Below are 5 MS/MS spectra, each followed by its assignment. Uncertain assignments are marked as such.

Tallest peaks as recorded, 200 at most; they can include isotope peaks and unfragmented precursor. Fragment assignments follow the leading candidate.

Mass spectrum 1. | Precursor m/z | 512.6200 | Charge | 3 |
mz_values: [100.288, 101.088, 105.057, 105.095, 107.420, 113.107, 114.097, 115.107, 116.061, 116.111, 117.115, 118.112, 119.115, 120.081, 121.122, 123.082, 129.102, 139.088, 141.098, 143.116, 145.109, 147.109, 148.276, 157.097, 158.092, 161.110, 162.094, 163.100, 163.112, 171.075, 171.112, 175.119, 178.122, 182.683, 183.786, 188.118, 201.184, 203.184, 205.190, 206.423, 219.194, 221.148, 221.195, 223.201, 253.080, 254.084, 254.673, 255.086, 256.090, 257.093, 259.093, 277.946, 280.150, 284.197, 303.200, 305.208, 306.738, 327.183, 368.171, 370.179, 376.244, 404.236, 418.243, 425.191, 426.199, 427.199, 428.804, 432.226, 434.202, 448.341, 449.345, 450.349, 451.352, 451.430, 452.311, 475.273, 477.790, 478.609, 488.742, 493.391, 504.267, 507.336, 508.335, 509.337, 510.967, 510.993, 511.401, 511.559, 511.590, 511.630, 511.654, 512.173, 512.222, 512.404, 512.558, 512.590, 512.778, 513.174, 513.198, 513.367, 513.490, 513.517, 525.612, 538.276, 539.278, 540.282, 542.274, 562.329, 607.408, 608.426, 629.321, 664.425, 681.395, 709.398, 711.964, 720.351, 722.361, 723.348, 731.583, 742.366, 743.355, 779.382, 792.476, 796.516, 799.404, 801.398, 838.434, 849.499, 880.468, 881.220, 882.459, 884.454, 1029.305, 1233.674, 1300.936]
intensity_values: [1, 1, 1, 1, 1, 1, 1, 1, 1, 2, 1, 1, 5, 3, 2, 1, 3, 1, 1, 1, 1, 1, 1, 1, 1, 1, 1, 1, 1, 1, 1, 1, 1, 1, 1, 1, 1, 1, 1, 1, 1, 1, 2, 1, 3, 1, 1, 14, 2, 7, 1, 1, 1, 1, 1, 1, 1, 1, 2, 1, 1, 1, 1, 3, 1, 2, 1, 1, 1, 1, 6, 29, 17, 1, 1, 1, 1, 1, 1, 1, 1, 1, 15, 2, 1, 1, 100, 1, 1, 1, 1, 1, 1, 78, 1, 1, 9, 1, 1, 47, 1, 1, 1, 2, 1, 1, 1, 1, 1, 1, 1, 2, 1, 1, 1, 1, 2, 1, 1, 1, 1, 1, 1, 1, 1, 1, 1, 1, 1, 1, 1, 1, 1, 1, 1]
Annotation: none made
First choice: no peptide assigned

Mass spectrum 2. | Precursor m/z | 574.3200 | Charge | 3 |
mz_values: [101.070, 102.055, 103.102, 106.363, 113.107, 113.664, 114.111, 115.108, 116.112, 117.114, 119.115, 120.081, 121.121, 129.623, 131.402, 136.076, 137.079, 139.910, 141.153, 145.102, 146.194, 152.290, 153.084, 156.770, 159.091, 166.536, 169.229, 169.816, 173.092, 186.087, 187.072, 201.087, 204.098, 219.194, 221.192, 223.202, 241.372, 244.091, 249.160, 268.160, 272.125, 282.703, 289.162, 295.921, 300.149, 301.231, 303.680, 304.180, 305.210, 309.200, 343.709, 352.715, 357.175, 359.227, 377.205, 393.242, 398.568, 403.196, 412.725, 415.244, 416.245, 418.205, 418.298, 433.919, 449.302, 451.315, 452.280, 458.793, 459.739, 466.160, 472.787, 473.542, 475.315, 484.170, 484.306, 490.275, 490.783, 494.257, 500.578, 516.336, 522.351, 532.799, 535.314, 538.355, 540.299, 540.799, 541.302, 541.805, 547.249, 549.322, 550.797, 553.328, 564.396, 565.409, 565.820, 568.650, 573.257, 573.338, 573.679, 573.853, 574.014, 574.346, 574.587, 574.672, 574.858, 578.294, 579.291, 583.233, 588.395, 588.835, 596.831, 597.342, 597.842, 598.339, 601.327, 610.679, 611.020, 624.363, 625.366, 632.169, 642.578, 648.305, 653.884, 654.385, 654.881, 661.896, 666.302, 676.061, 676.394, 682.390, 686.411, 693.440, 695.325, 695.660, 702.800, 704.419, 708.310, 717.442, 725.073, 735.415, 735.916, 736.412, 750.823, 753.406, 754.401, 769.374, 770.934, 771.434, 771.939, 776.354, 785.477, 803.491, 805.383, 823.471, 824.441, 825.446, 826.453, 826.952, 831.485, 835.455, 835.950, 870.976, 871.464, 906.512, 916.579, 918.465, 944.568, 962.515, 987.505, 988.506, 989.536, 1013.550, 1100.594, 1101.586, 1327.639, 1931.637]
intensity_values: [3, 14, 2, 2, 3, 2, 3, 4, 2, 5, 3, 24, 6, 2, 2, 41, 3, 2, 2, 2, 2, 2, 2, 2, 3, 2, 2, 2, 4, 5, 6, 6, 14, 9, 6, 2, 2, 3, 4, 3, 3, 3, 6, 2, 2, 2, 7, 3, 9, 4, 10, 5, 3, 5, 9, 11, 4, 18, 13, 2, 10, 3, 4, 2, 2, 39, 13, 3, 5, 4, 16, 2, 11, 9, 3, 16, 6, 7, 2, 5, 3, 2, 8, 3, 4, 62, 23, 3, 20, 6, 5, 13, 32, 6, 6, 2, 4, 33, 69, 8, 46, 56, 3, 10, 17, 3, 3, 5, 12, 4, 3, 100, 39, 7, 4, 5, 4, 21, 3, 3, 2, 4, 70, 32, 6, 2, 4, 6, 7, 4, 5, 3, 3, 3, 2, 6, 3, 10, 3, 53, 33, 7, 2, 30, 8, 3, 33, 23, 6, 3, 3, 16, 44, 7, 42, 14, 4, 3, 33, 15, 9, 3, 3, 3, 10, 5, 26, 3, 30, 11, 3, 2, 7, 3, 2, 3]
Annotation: none made
First choice: none found

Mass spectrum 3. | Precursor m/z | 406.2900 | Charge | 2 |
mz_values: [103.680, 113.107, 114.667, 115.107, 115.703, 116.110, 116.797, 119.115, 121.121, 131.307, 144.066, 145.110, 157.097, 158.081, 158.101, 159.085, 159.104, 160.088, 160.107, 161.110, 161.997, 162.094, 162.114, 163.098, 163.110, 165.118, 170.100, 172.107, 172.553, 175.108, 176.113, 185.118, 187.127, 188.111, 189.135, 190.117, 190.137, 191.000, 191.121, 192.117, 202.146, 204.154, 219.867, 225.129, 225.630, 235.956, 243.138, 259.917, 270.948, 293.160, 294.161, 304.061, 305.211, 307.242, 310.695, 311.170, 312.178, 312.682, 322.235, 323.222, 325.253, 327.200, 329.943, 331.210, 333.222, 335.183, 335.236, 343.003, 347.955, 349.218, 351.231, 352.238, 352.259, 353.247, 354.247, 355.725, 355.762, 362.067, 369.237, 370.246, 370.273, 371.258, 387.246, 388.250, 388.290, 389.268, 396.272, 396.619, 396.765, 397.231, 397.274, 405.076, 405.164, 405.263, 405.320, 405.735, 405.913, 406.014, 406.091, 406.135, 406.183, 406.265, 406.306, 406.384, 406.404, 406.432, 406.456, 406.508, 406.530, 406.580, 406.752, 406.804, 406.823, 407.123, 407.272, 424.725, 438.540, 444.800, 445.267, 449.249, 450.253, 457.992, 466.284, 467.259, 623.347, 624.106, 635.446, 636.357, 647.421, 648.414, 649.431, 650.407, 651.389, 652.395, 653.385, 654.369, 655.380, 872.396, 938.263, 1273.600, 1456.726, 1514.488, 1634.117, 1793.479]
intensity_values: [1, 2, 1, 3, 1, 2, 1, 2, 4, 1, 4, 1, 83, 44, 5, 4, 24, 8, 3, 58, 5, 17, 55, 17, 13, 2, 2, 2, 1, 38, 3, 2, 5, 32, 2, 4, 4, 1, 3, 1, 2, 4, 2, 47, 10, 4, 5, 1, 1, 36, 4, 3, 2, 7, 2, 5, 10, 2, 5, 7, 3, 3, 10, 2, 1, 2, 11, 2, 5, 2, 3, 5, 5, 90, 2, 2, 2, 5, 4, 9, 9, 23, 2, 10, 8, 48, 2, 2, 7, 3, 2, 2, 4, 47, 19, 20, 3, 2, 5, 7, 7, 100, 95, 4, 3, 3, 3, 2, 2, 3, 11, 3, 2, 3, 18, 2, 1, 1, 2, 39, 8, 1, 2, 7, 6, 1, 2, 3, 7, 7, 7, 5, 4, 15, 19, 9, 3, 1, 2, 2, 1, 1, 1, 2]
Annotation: none made
First choice: unknown

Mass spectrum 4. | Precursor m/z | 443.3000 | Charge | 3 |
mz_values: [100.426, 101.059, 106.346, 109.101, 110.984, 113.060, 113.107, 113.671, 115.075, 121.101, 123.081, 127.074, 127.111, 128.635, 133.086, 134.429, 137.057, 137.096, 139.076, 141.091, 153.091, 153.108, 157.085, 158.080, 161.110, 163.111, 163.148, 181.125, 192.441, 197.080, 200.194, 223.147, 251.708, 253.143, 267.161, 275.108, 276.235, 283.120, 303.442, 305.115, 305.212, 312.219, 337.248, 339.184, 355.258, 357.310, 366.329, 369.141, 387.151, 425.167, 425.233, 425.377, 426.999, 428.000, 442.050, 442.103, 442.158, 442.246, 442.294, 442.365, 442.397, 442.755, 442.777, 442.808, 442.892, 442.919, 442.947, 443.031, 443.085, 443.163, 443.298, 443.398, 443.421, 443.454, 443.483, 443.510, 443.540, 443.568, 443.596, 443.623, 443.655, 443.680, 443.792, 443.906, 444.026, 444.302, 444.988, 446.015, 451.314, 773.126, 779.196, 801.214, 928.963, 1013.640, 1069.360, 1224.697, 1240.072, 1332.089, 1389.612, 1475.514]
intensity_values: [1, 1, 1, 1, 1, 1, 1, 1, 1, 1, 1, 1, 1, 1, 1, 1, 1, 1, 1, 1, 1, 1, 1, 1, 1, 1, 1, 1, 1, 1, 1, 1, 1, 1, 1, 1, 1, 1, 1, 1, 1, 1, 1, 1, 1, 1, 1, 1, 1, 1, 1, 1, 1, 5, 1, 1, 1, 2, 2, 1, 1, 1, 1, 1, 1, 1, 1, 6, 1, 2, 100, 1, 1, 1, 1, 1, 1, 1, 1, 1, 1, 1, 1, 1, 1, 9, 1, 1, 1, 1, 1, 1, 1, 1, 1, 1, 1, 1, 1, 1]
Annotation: none made
First choice: unknown

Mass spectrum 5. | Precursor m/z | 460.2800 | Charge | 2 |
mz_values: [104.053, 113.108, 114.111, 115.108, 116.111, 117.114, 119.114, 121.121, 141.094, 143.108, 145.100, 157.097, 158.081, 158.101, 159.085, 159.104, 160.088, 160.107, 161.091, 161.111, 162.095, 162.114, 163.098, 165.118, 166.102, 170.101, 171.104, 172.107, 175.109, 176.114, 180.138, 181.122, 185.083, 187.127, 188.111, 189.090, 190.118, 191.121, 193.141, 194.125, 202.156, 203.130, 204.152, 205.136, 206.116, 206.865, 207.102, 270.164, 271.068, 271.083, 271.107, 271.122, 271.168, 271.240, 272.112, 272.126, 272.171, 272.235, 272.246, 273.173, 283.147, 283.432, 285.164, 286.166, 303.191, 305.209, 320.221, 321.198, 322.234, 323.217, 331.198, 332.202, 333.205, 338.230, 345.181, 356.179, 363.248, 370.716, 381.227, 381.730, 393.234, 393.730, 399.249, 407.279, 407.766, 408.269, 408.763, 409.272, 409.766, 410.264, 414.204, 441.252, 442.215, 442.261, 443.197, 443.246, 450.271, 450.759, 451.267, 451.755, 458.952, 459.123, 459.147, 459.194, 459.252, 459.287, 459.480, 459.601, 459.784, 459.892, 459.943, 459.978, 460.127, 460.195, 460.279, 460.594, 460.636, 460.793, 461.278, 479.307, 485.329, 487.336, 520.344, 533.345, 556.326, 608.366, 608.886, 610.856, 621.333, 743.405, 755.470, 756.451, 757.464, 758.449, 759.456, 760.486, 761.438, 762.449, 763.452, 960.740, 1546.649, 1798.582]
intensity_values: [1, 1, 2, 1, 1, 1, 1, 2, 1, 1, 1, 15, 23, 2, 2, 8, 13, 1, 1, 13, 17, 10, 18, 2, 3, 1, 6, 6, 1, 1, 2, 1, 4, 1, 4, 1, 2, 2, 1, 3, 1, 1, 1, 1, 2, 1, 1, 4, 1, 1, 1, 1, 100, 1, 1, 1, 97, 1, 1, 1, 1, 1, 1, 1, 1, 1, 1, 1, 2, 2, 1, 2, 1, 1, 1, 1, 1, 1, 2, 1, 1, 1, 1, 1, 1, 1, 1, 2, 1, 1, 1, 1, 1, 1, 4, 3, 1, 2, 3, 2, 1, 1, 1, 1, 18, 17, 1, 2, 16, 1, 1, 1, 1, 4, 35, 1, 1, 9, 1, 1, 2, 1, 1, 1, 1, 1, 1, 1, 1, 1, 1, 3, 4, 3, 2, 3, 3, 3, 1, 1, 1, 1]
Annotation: none made
First choice: no peptide assigned

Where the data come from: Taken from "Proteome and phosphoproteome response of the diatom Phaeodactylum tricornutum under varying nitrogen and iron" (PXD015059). In terms of species, the sample is from Phaeodactylum tricornutum. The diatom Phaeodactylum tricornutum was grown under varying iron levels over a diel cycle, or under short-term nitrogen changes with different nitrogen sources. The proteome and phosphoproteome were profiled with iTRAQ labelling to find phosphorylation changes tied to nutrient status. Protease used: trypsin. The instrument in this experiment was LTQ Orbitrap Velos.